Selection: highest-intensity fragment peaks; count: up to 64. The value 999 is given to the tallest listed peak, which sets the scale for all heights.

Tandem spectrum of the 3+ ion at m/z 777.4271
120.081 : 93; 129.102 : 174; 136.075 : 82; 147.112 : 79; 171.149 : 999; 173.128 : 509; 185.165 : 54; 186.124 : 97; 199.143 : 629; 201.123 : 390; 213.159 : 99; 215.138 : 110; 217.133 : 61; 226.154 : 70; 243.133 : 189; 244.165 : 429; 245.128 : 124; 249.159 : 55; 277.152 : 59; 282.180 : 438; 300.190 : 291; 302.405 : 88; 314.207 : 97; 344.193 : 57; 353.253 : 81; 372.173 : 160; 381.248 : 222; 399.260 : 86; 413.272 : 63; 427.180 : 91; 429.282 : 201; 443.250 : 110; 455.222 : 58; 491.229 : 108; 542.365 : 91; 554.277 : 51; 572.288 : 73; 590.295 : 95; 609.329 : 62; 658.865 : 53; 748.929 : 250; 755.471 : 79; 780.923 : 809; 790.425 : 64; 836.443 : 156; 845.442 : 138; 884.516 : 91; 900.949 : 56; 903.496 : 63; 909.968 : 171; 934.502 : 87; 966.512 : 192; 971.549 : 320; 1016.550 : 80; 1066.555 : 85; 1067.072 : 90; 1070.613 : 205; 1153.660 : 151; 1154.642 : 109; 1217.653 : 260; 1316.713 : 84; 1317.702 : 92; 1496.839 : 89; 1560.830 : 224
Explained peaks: 120.081 [immonium F], 129.102 [y1-H2O], 147.112 [y1], 171.149 [a2], 173.128 [internal VT-CO], 185.165 [internal VL-CO], 186.124 [internal GK], 199.143 [b2], 201.123 [internal VT], 213.159 [internal VL], 215.138 [internal LE-CO], 217.133 [internal PF-CO], 226.154 [y2-H2O], 243.133 [internal LE], 244.165 [y2], 245.128 [internal PF], 282.180 [b3-H2O], 300.190 [b3], 314.207 [internal TVL], 344.193 [internal PFV], 372.173 [internal LEE], 381.248 [b4-H2O], 399.260 [b4], 413.272 [internal VTVL], 429.282 [y4], 443.250 [internal TVLE], 491.229 [internal PFVM(ox)], 542.365 [y5], 590.295 [internal PFVM(ox)V], 609.329 [y11++], 658.865 [y12++], 748.929 [y14-CH4SO++], 755.471 [y7], 780.923 [y14++], 836.443 [y15-H2O++], 845.442 [y15++], 884.516 [y8], 900.949 [y16-H2O++], 909.968 [y16++], 934.502 [y17-CH4SO++], 966.512 [y17++], 971.549 [y9], 1066.555 [y19++], 1067.072 [y19++ iso1], 1070.613 [y10], 1153.660 [y11-CH4SO], 1217.653 [y11], 1316.713 [y12], 1317.702 [y12 iso1], 1496.839 [y14-CH4SO], 1560.830 [y14]
Leading candidate: VVTVLEEPFVM(ox)VSENVLGKPK (high)
Modifications: oxidation on M11
Molecular formula: C106H176N24O32S
Mass error: -0.4 ppm
Bonds covered: 16 of 20
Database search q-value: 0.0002
Observed mass: 2329.259 Da
Residues the ladder does not order: P8-F9, N15-V16, G18-K19

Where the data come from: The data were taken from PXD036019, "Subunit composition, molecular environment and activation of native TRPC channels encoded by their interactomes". Species in the dataset: Mus musculus and Rattus norvegicus. Recorded for this sample: material: brain plasma membrane-enriched fraction; genotype: TRPC1 knockout; treatment: affinity purification with anti-TRPC1 antibodies (1A+1B); extract: solubilised in ComplexioLyte CL-91. Proteolysis was carried out with trypsin.